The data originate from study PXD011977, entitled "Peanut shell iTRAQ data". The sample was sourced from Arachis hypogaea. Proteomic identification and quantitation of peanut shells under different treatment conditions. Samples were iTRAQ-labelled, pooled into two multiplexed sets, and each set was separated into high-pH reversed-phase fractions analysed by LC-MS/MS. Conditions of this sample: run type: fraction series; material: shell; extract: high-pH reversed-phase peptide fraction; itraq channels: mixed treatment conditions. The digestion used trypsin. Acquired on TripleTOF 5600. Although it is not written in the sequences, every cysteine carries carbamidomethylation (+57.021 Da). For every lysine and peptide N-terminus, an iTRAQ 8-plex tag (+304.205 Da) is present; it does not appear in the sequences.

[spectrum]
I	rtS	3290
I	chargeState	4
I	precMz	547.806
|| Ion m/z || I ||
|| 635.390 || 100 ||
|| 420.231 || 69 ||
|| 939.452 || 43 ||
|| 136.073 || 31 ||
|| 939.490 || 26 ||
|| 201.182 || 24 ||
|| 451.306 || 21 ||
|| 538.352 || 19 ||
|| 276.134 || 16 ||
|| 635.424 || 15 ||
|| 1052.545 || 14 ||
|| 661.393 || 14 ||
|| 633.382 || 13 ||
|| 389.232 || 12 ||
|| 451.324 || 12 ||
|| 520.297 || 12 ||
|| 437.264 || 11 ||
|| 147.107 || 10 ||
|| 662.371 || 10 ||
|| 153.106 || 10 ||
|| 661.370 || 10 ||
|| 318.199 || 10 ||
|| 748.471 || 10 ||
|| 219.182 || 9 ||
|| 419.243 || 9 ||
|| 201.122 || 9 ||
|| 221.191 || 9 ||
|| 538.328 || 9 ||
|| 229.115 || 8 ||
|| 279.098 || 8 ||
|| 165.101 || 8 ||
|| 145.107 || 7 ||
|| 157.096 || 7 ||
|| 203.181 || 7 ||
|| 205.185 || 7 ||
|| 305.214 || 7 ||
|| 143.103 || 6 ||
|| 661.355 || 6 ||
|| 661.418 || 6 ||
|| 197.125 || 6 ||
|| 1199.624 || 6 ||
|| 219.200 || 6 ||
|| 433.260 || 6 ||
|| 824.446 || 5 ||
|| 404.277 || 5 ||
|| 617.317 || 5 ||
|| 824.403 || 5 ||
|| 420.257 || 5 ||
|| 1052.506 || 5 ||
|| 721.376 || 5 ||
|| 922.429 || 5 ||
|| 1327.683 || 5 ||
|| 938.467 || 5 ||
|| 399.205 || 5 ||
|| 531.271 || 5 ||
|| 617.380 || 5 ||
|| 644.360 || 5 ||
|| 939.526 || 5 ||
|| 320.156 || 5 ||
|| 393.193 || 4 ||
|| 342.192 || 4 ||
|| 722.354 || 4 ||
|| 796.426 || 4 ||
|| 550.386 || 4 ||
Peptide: DQIYDIFQLLPSK
P(correct): 99%
Mods: only the fixed ones | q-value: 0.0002 | Neutral mass: 2187.195 Da
Peaks accounted for:
| m/z | ion |
|---|---|
| 136.073 | immonium Y |
| 201.122 | DI-CO internal |
| 229.115 | DI internal |
| 276.134 | FQ internal |
| 279.098 | YD internal |
| 305.214 | whole tag |
| 318.199 | y3++ |
| 420.231 | b1+ |
| 451.324 | y1+ |
| 520.297 | a2+ |
| 531.271 | b2-NH3+ |
| 538.352 | y2+ |
| 617.380 | y3-H2O+ |
| 633.382 | a3+ |
| 635.390 | y3+ |
| 644.360 | b3-NH3+ |
| 661.393 | b3+ |
| 748.471 | y4+ |
| 824.446 | b4+ |
| 922.429 | b5-NH3+ |
| 939.490 | b5+ |
| 1052.545 | b6+ |
| 1199.624 | b7+ |
| 1327.683 | b8+ |